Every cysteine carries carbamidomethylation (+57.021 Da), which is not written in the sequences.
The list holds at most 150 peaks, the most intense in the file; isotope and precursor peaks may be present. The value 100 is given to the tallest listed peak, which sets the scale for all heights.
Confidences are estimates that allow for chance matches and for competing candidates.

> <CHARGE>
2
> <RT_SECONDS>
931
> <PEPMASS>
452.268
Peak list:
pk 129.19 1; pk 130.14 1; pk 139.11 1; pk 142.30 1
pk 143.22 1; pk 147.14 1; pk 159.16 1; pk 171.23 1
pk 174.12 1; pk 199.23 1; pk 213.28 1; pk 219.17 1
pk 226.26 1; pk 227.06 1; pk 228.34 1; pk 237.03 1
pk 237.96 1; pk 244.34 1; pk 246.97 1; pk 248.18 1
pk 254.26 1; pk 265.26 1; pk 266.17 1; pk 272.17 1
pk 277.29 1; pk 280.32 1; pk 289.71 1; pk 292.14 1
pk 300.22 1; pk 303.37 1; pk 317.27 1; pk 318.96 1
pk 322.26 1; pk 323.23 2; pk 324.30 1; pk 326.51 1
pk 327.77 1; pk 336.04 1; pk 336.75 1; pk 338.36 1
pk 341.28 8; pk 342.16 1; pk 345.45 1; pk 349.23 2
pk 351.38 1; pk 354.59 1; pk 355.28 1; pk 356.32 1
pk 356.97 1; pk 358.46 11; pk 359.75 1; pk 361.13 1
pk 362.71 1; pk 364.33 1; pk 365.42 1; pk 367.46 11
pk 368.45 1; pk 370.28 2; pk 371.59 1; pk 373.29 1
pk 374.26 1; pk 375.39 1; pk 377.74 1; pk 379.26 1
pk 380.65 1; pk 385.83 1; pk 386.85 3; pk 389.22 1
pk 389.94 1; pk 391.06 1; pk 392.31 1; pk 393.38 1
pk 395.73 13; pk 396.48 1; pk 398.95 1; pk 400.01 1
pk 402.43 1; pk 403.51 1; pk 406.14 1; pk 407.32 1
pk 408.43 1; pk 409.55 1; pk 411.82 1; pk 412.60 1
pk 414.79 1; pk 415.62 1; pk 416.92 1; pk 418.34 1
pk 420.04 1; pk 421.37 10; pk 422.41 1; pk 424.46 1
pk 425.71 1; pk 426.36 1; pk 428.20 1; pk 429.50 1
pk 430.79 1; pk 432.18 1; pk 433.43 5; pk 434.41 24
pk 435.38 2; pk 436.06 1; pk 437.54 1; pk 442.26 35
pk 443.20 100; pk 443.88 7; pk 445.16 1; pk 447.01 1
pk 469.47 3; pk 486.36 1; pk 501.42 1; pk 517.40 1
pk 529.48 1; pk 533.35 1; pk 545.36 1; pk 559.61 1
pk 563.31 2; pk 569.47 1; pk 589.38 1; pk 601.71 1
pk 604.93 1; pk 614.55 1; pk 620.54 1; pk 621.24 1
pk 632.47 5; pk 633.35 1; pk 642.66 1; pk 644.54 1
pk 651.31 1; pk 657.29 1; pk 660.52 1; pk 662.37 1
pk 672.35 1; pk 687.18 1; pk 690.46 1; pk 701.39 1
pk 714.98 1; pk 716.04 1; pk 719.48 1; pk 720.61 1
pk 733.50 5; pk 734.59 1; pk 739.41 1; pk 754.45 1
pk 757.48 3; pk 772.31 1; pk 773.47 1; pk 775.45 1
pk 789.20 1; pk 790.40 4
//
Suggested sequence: IGTYKPPK
Est. probability: 99%
Elemental formula: C43H70N10O11
Calculated mass: 902.5226 Da
Bonds covered: 5 of 7
Residues whose order the peaks leave open: T3-Y4
Fragment annotation: 341.28: y3 | 358.46: y6-18^2+ | 367.46: y6^2+ | 386.85: y7-18^2+ | 395.73: y7^2+ | 443.20: parent-18^2+ | 469.47: y4 | 733.50: y6 | 734.59: y6 isotope | 757.48: b7 | 790.40: y7

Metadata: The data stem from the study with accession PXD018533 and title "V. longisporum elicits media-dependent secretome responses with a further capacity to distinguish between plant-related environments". Sample organism: Verticillium longisporum. Sample details: strain: Vl43; material: culture supernatant (exoproteome); medium: simulated xylem medium; time: 4 days in test medium after 4 days pre-culture. The sample was digested using trypsin. The mass spectrometer used was LTQ Orbitrap Velos, with CID as the fragmentation method. Fragment m/z values are accurate only to about 0.5.